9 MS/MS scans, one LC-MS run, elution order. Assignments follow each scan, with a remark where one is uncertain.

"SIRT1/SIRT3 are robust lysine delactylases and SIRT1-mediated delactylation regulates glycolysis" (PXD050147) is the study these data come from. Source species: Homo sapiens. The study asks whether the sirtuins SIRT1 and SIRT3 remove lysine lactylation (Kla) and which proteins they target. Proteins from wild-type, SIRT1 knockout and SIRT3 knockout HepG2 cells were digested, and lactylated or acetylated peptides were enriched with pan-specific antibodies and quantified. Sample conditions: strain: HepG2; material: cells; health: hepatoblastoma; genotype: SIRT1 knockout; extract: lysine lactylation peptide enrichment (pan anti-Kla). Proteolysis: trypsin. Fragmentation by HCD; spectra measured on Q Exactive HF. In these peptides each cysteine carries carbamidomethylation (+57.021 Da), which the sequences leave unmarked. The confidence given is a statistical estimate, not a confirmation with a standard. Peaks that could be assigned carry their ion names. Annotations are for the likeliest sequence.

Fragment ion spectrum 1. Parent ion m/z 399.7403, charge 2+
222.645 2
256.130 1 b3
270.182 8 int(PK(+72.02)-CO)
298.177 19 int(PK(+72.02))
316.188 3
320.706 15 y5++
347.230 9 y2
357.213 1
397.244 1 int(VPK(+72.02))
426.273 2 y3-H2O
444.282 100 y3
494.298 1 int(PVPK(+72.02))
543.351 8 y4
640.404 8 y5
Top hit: SAPVPK(+72.02)K
Assignment confidence: 0.70

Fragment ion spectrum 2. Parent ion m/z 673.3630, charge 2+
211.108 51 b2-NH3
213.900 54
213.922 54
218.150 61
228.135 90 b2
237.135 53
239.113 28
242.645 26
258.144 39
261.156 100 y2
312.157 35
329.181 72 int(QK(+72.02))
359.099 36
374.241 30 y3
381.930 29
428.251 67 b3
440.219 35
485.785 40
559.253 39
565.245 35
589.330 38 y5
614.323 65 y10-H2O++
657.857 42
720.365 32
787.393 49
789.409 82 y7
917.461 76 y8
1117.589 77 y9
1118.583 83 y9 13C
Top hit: VQK(+72.02)QAESQINK selected as M+1
Assignment confidence: 0.90
Mods: lactylation on K3
Calculated monoisotopic mass: 1343.7045 Da

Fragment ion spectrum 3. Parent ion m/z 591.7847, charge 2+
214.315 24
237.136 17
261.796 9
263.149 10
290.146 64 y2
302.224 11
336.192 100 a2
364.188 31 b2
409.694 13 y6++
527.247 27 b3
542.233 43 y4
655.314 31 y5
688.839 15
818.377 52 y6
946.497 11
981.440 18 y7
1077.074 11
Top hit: K(+72.02)YYLHDDR selected as M+1
Assignment confidence: 0.90
Mods: lactylation on K1
Calculated monoisotopic mass: 1180.5513 Da

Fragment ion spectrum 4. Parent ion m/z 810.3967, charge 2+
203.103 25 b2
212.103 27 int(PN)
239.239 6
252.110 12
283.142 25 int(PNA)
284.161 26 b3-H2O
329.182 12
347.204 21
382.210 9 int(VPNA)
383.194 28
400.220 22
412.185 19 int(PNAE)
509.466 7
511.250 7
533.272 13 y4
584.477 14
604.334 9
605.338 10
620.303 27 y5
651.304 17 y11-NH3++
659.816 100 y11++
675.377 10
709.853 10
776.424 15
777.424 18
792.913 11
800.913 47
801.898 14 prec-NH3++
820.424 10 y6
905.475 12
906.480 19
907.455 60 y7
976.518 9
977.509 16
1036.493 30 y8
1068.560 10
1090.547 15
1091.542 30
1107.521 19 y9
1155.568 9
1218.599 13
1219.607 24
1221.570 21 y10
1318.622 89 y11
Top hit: TTVPNAESK(+72.02)STQER
Assignment confidence: 0.75

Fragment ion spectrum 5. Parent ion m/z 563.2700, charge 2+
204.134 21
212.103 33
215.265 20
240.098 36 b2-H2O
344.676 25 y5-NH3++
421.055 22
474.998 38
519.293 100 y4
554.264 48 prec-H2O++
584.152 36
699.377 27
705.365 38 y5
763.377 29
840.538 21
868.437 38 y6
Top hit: QEYWGSK(+72.02)R
Assignment confidence: 0.40

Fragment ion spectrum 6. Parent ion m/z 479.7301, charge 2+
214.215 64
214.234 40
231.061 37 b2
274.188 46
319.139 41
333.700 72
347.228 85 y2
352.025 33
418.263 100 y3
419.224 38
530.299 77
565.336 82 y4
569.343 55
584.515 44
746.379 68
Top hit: DDYFAK(+72.02)K
Assignment confidence: 0.85
Other contenders: DDYFAKK(+72.02) (prob. 0.05)
Localization is not certain.
Mods: lactylation on K6
Calculated monoisotopic mass: 957.4444 Da

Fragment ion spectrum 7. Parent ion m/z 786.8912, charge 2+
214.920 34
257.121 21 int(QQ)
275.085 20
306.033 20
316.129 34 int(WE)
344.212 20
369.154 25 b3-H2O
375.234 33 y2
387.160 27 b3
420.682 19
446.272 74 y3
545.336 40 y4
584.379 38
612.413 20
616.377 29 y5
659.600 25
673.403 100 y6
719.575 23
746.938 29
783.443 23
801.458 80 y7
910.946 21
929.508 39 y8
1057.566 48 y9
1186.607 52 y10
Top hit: EAWEQQQGAVAK(+72.02)R
Assignment confidence: 0.90
Mods: lactylation on K12
Calculated monoisotopic mass: 1571.7692 Da

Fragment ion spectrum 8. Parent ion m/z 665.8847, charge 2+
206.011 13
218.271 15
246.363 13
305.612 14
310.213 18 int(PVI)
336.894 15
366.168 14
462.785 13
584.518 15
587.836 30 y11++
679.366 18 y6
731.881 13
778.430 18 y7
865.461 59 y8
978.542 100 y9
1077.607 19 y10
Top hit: GVPVISVK(+72.02)TSGSK
Assignment confidence: 0.55
Other contenders: GVPVISVKTSGSK(+72.02) (prob. 0.15)
Localization is not certain.

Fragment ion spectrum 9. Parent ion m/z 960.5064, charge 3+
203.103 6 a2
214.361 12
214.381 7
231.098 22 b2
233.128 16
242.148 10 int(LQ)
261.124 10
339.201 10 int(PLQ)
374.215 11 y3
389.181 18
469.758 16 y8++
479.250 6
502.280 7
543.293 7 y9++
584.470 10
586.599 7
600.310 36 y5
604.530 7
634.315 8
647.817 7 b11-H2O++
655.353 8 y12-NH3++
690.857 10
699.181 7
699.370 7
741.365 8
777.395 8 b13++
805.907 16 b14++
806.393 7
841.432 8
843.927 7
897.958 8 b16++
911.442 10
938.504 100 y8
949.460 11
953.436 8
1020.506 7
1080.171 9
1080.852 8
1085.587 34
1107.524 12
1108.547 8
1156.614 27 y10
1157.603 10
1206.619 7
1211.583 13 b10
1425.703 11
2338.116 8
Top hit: TEISVESK(+72.02)HQTLQGLAFPLQPEAQR
Assignment confidence: 0.25